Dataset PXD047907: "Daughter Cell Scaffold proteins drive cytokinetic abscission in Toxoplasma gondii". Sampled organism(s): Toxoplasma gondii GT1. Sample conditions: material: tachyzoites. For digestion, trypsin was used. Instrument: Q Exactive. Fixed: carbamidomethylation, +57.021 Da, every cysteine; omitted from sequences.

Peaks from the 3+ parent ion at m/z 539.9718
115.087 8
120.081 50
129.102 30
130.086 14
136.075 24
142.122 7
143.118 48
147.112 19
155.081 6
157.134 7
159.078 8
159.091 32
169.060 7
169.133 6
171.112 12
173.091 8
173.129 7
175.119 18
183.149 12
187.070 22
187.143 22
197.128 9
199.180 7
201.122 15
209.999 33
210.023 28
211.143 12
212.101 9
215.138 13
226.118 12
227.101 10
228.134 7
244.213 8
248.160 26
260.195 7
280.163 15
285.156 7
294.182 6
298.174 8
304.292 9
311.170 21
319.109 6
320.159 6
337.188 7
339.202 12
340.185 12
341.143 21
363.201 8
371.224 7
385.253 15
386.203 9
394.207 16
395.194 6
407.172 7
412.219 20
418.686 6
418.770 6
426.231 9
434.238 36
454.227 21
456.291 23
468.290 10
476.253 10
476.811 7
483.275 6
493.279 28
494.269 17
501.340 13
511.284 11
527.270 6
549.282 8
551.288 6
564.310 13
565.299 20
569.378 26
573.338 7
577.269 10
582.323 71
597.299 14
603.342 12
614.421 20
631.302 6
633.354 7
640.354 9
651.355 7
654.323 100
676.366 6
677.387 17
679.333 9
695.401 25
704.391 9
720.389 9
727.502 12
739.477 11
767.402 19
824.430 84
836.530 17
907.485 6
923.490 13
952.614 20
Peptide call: NPVTVALVGLGYWTK
Chance of being right: 99%
Calculated mass: 1616.8926 Da; Error: +0.6 ppm; Share of listed intensity explained: 52%; Bond coverage: 13 of 14; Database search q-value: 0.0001; Organism: Toxoplasma gondii; Observed mass: 1616.894 Da; Stretches of unproven order: N1-P2
Peak assignments: y1 147.112, y2 248.160, y3 434.238, y4 597.299, y5 654.323, y6 767.402, y7 824.430, y8 923.490, b2 212.101, b3 311.170, b4 412.219, b5 511.284, b6 582.323, b7 695.401, y1-H2O 129.102, y1-NH3 130.086, b4-H2O 394.207, b4-NH3 395.194, b5-H2O 493.279, b5-NH3 494.269, b6-H2O 564.310, b6-NH3 565.299, b7-H2O 677.387, internal VA-CO 143.118, internal PV-CO 169.133, internal VA 171.112, internal VT-CO 173.129, internal PV 197.128, internal VT 201.122, internal GLG 228.134, internal PVT-H2O 280.163, internal PVT 298.174, internal VTVA 371.224, internal GYW 407.172, imm Y 136.075, imm W 159.091